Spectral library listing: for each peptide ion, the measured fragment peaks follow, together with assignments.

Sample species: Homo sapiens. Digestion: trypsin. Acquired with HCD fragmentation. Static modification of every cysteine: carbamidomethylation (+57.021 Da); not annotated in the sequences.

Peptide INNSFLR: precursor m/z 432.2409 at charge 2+
110.072 2
120.081 8 imm(F)
129.103 7
130.086 1
136.076 3
141.102 4
147.113 3
149.023 1
158.093 3 y1-NH3
173.129 5
175.119 20 y1
175.133 1
183.113 11
199.181 17
200.140 6 a2
201.123 1
208.954 12
210.951 11
211.108 10 b2-NH3
212.067 2
226.119 3
227.176 3
228.135 17 b2
229.094 4 int NN
231.098 4
261.156 4
271.177 3 y2-NH3
284.009 4
288.204 10 y2
298.117 2
320.920 3
322.916 4
342.178 1 b3
349.154 2 int NSF
349.667 2
358.673 3
362.029 1
375.022 1
406.216 1
408.225 8
414.296 5
415.214 3
418.246 3 y3-NH3
423.738 1
429.144 1
435.272 13 y3
445.184 2
504.292 1 y4-H2O
522.305 25 y4
532.273 1
537.267 3
589.331 3
602.295 3
618.343 3 y5-H2O
619.320 9 y5-NH3
620.316 5
636.348 73 y5
638.313 21
648.296 1
715.352 3
716.337 25
733.367 31 y6-NH3
750.390 100 y6
761.356 5
Probability: 99%

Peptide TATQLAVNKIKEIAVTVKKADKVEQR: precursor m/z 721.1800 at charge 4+
120.082 20
129.103 50
136.077 20
143.119 18 int AV-CO
145.098 56 a2
159.093 16
171.114 13 int AV
173.094 55 b2
175.120 24 y1
187.146 16
230.115 37 int TQ
251.153 13
303.180 32 y2
402.203 13 b4
458.726 21
515.285 13 b5
531.293 13 y4
589.350 20
614.705 13 y16+++
617.340 15
622.282 16
648.646 14
659.393 28 y5
673.911 33
674.159 19
678.162 53 y24++++
678.411 72 y24++++ M+1
690.352 21
693.332 13
700.921 22 y12++
702.374 16
702.878 23
712.433 16
712.669 23
716.679 33 parent-H2O++++
716.930 100 parent-NH3++++
717.180 68 parent-NH3++++ M+1
733.444 20
733.787 16
736.442 35 y13++
766.133 24 y20+++
774.415 15 y6
783.918 17
784.408 21
789.815 92 y21+++
792.981 22 y14++
827.512 88 y22+++
845.450 31 y7
857.511 34 y15++
864.537 23
864.854 37
870.196 29 y23+++
887.437 13
898.532 15
903.879 93 y24+++
916.444 50
921.555 22 y16++
922.051 36 y16++ M+1
922.571 18
927.561 13 y25+++
973.559 19 y8
978.095 18 y17++
994.466 17
1017.048 15
Probability: 99%

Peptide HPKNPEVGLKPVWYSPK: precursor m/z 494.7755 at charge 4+
136.076 41 imm(Y)
137.106 8
137.117 53
143.118 7
147.113 40 y1
155.128 7
157.097 7 y3-H2O++
159.092 41 imm(W)
169.134 48 int PV-CO
173.129 7
175.120 8
183.150 7
185.093 17 int SP
185.128 20
197.129 21 int PV
199.109 29 int PE-CO
201.125 8
208.109 8
212.103 8 int NP
225.099 7
226.119 7
226.156 53 y2-H2O
227.103 30 int PE
230.619 17 b4-NH3++
234.135 31
235.120 45 b2
244.166 91 y2
251.151 9
265.149 8
279.146 28 b5-NH3++
287.659 10 b5++
322.188 8
326.173 10 int PEV
327.195 7
331.198 51 y3
338.183 24
340.198 18 int PKN
345.206 32 b3-H2O
352.182 9 b6++
383.204 23
388.215 7
430.229 8 b8++
438.734 8 y7++
459.245 9 b4-H2O
460.236 7 b4-NH3
476.251 8 y4-H2O
477.257 24 b4
502.784 8 y8++
524.255 7
538.297 7
546.274 18 int PVWY
627.376 8
633.304 19 int PVWYS
637.369 8 y11++
637.880 6
680.341 54 y5
685.350 16 b6-H2O
750.416 7 y13++
779.413 19 y6
860.449 6
876.469 100 y7
877.461 48
878.476 8
1004.550 8 y8
Probability: 99%